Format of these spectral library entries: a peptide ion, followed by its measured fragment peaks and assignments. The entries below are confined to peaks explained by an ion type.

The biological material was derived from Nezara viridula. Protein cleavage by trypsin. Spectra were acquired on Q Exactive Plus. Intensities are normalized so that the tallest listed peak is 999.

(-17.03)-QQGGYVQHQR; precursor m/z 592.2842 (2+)
84.045 196 a1
110.072 234 imm. H
136.076 272 imm. Y
175.119 362 y1
212.105 59 a2
240.099 175 b2
297.120 307 b3
303.178 476 y2
326.147 70 a4
354.141 746 b4
440.237 779 y3
444.233 204 y7(2+)
472.742 215 y8(2+)
489.210 542 a5
517.205 551 b5
528.264 128 y9-17(2+)
550.285 73 y4-18
551.277 190 y4-17
568.296 999 y4
583.280 137 p-18(2+)
583.773 237 p-17(2+)
616.280 63 b6
667.363 674 y5
830.437 189 y6
887.446 58 y7
944.478 225 y8
Confidence in the match: 99%

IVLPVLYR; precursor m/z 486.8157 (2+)
70.066 195 imm. P
72.081 119 imm. V
86.097 841 imm. L/I
136.075 46 imm. Y
169.133 61 int(PV-28)
175.119 100 y1
183.149 55 int(LP-28)
185.164 800 a2
197.128 60 int(PV)
211.143 27 int(LP)
213.159 935 b2
310.211 66 int(VLP)
321.154 15 y2-17
324.197 450 y5(2+)
326.241 20 b3
338.182 18 y2
380.738 153 y6(2+)
434.235 15 y3-17
451.264 90 y3
550.334 115 y4
630.361 49 y5-17
647.385 999 y5
743.442 48 y6-17
760.469 508 y6
859.533 53 y7
Confidence in the match: 99%

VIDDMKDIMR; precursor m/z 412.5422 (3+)
86.097 999 imm. L/I
104.053 230 imm. M
175.119 193 y1
185.164 589 a2
201.123 71 int(ID-28)
203.066 39 int(DD-28)
213.159 106 b2
229.118 68 int(ID)
231.060 88 int(DD)
260.142 37 int(MK)
306.159 79 y2
331.685 102 y5(2+)
344.144 161 int(IDD)
397.205 367 y6(2+)
419.242 225 y3
454.719 197 y7(2+)
503.224 40 y8-18(2+)
503.722 55 y8-17(2+)
512.232 679 y8(2+)
534.269 609 y4
568.774 470 y9(2+)
662.364 370 y5
793.402 151 y6
908.429 67 y7
1023.456 120 y8
Confidence in the match: 99%